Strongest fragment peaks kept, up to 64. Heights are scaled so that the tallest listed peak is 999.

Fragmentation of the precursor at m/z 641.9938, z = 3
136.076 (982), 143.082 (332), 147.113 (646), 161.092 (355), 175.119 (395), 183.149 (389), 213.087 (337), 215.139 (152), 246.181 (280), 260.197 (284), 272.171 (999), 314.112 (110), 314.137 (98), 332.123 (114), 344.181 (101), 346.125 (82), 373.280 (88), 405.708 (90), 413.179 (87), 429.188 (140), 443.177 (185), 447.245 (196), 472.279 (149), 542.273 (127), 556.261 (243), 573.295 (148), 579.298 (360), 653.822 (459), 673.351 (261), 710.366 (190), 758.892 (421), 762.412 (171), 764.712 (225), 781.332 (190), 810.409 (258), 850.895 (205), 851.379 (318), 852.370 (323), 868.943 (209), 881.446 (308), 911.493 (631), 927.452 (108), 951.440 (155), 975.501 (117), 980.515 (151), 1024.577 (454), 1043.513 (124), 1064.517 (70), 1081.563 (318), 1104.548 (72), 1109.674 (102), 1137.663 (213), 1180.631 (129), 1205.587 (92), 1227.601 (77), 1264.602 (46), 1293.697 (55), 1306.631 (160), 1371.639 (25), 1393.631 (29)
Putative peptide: STPDTELVTVAHSNPEVK (high)
Mods: none | Molecular formula: C82H134N22O31 | Cleavages seen: 11 of 17 | Protein match: Cyclin-dependent kinase 12 (Cdk12, Q14AX6) | Residues: 453-470 | Protein's organism: Mus musculus | Observed mass: 1922.960 Da | Order not fixed by the main ion series: S1-T2, P3-D4, T5-L7, S13-N14, P15-E16
Assignments: 147.113 y1; 161.092 a2; 246.181 y2; 314.137 int TPD; 344.181 int TEL; 346.125 int DTE; 405.708 y7²⁺; 443.177 int PDTE; 472.279 y4; 556.261 int PDTEL; 579.298 y16³⁺; 673.351 y6; 762.412 y14²⁺; 810.409 y7; 881.446 y8; 980.515 y9; 1081.563 y10; 1180.631 y11

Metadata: Sample from Mus musculus. The sample: material: nuclear extract; extract: GFP-trap immunoprecipitate. Proteolytic enzyme: trypsin. For these measurements the instrument was Q Exactive HF-X and fragmentation was done by HCD.